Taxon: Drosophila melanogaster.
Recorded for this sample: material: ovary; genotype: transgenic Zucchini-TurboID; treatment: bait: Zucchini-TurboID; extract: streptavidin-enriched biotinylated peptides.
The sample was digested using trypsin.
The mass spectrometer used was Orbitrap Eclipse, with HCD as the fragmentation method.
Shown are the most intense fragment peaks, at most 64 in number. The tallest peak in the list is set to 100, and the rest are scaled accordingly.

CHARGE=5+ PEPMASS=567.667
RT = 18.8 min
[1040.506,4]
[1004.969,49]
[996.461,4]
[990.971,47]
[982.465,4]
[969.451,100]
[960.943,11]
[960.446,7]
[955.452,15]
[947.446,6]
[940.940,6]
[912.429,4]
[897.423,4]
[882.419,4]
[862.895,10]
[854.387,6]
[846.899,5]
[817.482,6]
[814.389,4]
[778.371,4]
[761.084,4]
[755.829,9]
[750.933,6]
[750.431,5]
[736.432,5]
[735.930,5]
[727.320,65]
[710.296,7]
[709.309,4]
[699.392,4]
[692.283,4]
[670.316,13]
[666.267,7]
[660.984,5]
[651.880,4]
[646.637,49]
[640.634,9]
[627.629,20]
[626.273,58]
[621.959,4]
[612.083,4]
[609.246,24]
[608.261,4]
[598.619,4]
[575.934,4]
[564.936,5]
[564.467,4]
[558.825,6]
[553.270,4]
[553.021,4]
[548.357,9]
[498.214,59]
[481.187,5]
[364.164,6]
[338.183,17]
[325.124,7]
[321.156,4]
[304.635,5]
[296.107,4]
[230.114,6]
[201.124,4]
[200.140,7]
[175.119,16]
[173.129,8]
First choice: SGTHNMYREYRDLTVGGAVTQC(cam)YR - 90%
Formula: C119H184N38O39S2; Theoretical neutral mass: 2833.3024 Da; Share of listed intensity explained: 72%; Protein match: Large ribosomal subunit protein eL20 (RpL18A, P41093); Observed mass: 2833.299 Da
Peak annotations: 175.119 y1 +R | 338.183 y2 +Y | 498.214 y3 +C(cam) | 626.273 y4 +Q | 727.320 y5 +T | 364.164 y5^2 | 897.423 y7 +AV | 755.829 b12^2 | 862.895 b14^2 +LT | 912.429 b15^2 +V | 940.940 b16^2 +G | 627.629 b16^3 | 969.451 b17^2 +G | 646.637 b17^3 | 1004.969 b18^2 +A | 670.316 b18^3 | 321.156 y2-NH3 | 481.187 y3-NH3 | 608.261 y4-H2O | 609.246 y4-NH3 | 709.309 y5-H2O | 710.296 y5-NH3 | 854.387 b14-NH3^2 | 960.446 b17-H2O^2 | 960.943 b17-NH3^2 | 996.461 b18-NH3^2 | 173.129 int(TV-CO) | 201.124 int(TV) | 230.114 int(TQ)